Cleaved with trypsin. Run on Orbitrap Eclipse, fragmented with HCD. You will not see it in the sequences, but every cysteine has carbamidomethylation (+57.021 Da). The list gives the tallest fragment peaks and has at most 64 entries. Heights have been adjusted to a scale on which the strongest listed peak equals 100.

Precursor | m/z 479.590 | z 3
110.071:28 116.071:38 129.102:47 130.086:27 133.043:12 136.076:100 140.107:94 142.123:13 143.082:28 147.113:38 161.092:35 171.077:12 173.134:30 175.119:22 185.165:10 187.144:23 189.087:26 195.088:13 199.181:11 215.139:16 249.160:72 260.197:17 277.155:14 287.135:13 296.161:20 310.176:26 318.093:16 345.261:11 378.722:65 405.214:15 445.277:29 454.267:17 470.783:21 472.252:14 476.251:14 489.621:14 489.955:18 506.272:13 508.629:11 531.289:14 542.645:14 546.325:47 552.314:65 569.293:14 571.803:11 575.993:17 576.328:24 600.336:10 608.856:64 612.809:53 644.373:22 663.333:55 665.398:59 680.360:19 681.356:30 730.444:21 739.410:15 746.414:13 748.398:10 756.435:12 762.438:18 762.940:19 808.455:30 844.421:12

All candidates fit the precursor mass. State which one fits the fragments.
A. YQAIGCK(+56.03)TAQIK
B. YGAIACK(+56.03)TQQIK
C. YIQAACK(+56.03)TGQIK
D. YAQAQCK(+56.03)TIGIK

The answer is C.

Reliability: high, 90%
Annotation: y1+ 147.113, y2+ 260.197, y4+ 445.277, y5+ 546.325, y6+ 730.444, b2+ 277.155, b3+ 405.214, b4+ 476.251, y1-H2O+ 129.102, y1-NH3+ 130.086, y8-H2O++ 472.252, y10-H2O++ 571.803, a2+ 249.160, internal TGQ 287.135, imm C(cam) 133.043, imm Y 136.076